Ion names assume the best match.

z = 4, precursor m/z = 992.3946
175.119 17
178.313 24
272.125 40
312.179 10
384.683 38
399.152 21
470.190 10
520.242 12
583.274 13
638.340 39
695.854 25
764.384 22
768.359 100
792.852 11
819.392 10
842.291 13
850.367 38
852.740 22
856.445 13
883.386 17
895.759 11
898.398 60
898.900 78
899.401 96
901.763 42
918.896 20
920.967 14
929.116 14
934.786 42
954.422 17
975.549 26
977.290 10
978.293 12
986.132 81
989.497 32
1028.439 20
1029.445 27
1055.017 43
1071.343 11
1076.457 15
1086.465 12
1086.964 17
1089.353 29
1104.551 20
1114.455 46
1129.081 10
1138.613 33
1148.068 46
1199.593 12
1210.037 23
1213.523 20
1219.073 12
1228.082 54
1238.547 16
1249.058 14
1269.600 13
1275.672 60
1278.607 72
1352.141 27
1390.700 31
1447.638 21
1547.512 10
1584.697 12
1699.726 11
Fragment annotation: -
Assignment: no peptide assigned
Observed mass: 3965.549 Da

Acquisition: Derived from Homo sapiens. Experimental condition: method: Orbitrap Fusion Lumos, trypsin digest, EThcD. Digestion: trypsin. The fragmentation method was HCD.